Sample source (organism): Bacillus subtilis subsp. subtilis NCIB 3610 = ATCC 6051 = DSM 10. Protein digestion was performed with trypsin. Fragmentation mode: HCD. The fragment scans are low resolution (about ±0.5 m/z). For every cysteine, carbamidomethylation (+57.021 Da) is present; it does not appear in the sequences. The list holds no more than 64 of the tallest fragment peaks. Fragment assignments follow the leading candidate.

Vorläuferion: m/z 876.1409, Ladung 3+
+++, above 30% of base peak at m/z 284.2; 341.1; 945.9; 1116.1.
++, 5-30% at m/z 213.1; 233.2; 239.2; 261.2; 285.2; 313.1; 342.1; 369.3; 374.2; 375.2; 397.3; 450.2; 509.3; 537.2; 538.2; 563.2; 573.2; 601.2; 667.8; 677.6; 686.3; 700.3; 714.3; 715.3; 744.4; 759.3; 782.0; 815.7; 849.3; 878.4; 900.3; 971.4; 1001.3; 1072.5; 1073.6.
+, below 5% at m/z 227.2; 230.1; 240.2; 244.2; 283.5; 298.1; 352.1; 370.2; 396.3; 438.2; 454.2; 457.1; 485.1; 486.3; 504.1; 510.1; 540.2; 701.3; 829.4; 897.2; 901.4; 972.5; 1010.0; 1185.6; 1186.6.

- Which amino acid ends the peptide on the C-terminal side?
  Arginine [R].

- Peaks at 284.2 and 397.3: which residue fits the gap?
  A gap of 113.1 fits leucine or isoleucine (L/I), residue mass 113.1.

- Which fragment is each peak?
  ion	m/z
b3+	284.2
a4+ or b7++	369.3
b4+	397.3
y3+	450.2
y4+	563.2
y12++	677.6
y5+	700.3
y5+ iso1	701.3
y19+++	744.4
y13++	759.3
y14++	815.7
y6+	829.4
y15++	897.2
y7+	900.3
y7+ iso1	901.4
y16++	945.9
y8+	971.4
y8+ iso1	972.5
y9+	1072.5
y9+ iso1	1073.6
y10+	1185.6
y10+ iso1	1186.6

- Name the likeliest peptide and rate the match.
  VALIPDQPYLYPALTAAEHIQFR (98%)

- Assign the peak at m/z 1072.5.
  Ion: y9+. m/z: 1072.5. Corresponds to the last 9 residues (TAAEHIQFR), charge 1+.

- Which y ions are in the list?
  y3, y4, y5, y6, y7, y8, y9, y10, y12, y13, y14, y15, y16 and y19.

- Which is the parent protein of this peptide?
  SkfA peptide export ATP-binding protein SkfE (skfE, O31427), residues 76 to 98.